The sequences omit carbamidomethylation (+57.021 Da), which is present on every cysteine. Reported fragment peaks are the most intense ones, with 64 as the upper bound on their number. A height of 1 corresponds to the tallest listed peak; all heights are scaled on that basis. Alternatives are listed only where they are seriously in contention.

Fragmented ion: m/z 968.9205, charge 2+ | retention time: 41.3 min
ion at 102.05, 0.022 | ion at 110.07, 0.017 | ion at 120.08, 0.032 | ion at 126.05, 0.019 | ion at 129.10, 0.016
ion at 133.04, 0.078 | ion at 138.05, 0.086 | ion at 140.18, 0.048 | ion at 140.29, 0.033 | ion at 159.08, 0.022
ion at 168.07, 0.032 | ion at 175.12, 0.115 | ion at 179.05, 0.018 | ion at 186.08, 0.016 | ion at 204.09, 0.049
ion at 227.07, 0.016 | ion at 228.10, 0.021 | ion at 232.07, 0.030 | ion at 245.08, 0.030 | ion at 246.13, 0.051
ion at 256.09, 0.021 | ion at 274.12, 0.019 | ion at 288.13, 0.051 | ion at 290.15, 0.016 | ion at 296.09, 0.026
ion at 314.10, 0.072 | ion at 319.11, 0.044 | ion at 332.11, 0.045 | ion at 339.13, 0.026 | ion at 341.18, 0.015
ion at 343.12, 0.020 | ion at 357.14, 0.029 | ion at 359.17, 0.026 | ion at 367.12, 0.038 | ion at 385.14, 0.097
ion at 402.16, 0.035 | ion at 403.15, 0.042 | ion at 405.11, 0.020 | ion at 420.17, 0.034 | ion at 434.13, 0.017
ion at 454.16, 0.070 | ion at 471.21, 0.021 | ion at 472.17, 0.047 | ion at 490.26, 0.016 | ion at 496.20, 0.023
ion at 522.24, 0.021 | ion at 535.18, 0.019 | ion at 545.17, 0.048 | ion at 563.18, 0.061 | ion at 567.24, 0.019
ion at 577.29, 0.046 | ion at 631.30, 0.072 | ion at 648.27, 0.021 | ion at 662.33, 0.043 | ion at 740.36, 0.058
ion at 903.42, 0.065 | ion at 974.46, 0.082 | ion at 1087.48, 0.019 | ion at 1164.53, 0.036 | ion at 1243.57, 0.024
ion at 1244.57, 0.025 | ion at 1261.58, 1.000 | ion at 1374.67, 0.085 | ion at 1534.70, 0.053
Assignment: EDSACIPW[Trp->Kynurenin]AYYSTVDR - 0.90
Formula: C84H121N21O30S
Calculated monoisotopic mass: 1935.8309 Da
Share of listed intensity explained: 73%
Cleavages seen: 13 of 15
Taxon: Mus musculus
Neutral mass: 1935.826 Da
Order not fixed by the main ion series: E1-D2, T13-V14
Marked peaks:
a1	102.05
C(cam) immonium	133.04
internal-SA	159.08
y1	175.12
b2-H2O	227.07
internal-AC	232.07
b2	245.08
internal-CI-CO	246.13
internal-CI	274.12
internal-PW[Trp->Kynurenin]	288.13
y2	290.15
b3-H2O	314.10
internal-SAC	319.11
b3	332.11
internal-PW[Trp->Kynurenin]A	359.17
b4-H2O	385.14
b4	403.15
internal-DSAC	434.13
y4	490.26
internal-PW[Trp->Kynurenin]AY	522.24
a5	535.18
b5-H2O	545.17
b5	563.18
y5	577.29
y10++	631.30
y6	740.36
y7	903.42
y8	974.46
y9	1164.53
y10-H2O	1243.57
y10-NH3	1244.57
y10	1261.58
y11	1374.67
y12	1534.70

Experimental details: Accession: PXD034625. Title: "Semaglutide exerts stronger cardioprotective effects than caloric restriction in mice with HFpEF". In terms of species, the sample is from Mus musculus. The sample: material: blood plasma. Enzyme used for proteolysis: trypsin. Fragmentation technique: HCD.